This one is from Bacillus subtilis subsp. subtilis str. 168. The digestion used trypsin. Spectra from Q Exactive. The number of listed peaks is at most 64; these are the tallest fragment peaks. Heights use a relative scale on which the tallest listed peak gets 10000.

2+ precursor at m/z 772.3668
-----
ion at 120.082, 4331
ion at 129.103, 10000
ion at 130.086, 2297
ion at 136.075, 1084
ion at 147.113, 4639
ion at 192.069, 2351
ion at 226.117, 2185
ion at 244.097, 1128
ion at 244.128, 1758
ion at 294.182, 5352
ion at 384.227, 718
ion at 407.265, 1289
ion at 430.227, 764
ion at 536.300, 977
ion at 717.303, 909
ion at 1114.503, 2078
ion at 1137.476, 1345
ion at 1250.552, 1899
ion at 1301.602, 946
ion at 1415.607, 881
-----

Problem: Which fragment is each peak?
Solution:
147.11	y1 +K
294.18	y2 +F
407.27	y3 +I
536.30	y4 +E
1114.50	y9
244.13	b2 +KD
430.23	b4 +SV
717.30	b7 +GDD
1137.48	b10 +QYE
1250.55	b11 +I
129.10	y1-H2O
130.09	y1-NH3
226.12	b2-H2O
120.08	imm F
136.08	imm Y

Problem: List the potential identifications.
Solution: KDSVGDDQYEIFK [99%]

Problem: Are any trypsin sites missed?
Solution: 1 skipped, after K1.

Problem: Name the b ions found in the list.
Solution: b2, b4, b7, b10 and b11.

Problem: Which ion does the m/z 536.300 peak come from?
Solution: At m/z 536.300 the ion is y4, which denotes the last 4 residues (EIFK), charge 1+.

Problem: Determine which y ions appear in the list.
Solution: y1, y2, y3, y4 and y9.